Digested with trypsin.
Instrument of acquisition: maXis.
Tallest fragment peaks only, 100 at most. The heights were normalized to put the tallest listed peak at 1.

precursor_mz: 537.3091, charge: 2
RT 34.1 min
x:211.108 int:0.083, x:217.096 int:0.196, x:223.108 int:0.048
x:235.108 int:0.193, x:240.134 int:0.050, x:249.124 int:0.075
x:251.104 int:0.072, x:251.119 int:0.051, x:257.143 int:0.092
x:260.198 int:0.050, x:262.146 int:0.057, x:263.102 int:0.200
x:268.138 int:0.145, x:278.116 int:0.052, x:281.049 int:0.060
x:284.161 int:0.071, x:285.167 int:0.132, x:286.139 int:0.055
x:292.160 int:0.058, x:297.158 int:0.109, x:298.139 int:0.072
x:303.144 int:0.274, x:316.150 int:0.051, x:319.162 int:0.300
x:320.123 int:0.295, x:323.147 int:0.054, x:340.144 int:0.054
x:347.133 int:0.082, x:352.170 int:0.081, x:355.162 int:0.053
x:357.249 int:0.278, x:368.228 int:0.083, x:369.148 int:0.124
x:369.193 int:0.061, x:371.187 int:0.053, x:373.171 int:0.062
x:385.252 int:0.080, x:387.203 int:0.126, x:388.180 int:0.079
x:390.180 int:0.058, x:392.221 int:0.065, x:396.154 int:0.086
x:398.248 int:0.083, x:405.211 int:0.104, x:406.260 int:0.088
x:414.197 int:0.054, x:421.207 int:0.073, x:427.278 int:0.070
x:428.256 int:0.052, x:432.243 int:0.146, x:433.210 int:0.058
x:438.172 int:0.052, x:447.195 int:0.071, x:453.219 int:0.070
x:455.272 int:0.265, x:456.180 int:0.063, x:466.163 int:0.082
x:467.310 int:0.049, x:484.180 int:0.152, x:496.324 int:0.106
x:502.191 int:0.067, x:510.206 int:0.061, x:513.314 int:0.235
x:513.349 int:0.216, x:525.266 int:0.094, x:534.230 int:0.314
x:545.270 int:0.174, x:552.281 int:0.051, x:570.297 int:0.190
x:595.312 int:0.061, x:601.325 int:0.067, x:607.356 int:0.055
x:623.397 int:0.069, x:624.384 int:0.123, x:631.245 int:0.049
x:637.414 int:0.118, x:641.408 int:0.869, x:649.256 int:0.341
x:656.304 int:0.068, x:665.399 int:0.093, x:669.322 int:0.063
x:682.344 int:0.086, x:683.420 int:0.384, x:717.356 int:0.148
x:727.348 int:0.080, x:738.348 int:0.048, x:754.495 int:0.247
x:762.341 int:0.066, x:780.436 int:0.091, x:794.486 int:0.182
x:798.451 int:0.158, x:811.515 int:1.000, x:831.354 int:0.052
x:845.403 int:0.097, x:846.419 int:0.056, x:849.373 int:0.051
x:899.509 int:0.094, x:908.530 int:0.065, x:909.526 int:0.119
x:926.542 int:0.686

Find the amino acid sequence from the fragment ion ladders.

Since the precursor at m/z 537.3091 has charge 2+, its neutral mass is 1072.604 Da.

y ladder from the C-terminus, baseline water + proton = 19.018:
y2 260.198: +241.180 = a gap, perhaps K + L/I
y3 357.249: +97.051 = P
y4 513.349: +156.100 = R
y5 641.408: +128.059 = Q
y6 754.495: +113.087 = L/I
y7 811.515: +57.020 = G
y8 926.542: +115.027 = D
MH+ minus the last y ion: 147.07 = F

b series (read from the N-terminus; start 1.007, a proton):
b2 263.102: +262.095 = a gap, perhaps D + F, or M + M
b3 320.123: +57.021 = G
b4 433.210: +113.087 = L/I

So far the sequence reads FDGLQRP(241.180 Da), with masses in place of the unread parts. L stands for leucine or isoleucine, which have the same mass.

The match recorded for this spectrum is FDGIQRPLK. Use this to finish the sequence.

241.180 Da is LK, whose residues add up to 241.179.
Calculated mass 1072.603 Da; observed 1072.604 Da.

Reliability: 99%
Peak annotations:
811.515 y7
641.408 y5
926.542 y8
320.123 b3
357.249 y3
455.272 int GIQR
754.495 y6
513.349 y4
263.102 b2
235.108 a2
794.486 y7-NH3
624.384 y5-NH3
496.324 y4-NH3
405.211 a4
406.260 y7++
398.248 int IQR
908.530 y8-H2O
433.210 b4
286.139 int DGI
414.197 int DGIQ
260.198 y2